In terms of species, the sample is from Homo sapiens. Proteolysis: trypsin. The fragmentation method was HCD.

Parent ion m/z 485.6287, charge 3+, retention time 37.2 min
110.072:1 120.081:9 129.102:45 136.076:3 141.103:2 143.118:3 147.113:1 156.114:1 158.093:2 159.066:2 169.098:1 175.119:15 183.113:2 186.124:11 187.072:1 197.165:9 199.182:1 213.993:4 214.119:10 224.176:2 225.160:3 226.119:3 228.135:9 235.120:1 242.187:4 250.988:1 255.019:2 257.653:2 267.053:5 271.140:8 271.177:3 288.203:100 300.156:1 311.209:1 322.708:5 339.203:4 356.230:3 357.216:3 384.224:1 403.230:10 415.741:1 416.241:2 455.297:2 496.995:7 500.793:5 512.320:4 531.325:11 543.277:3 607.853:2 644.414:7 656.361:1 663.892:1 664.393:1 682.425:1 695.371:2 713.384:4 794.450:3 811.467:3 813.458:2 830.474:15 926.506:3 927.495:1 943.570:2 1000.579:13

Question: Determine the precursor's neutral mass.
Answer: The value is 1453.864 Da, the product of (m/z − 1.00728) and 3.

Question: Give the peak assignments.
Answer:
ion	m/z
y2	288.203
y1	175.119
y7	830.474
y9	1000.579
y4	531.325
internal NV-CO	186.124
internal NV	214.119
y3	403.230
internal IN	228.135
internal NVG	271.140
y5	644.414
y5++	322.708
y9++	500.793
b5	512.320
b3-NH3	339.203
b2	242.187
b8	811.467
b3	356.230
y2-NH3	271.177
b2-NH3	225.160
internal IKD	357.216
b2-H2O	224.176
y4-NH3++	257.653
b4	455.297
y1-NH3	158.093
internal GE	187.072
b7	682.425
y7++	415.741
internal INVG	384.224
y12++ M+1	664.393
internal IGE	300.156
y12++	663.892

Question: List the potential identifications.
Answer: KINVGIGEIKDIR, near certain, 99%

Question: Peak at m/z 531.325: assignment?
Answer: m/z 531.325 corresponds to y4, i.e. the last 4 residues (KDIR), charge 1+.

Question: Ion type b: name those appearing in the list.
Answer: b2, b3, b4, b5, b7 and b8.

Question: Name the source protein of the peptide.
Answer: Protein wntless homolog (WLS, Q5T9L3), residues 208 to 220.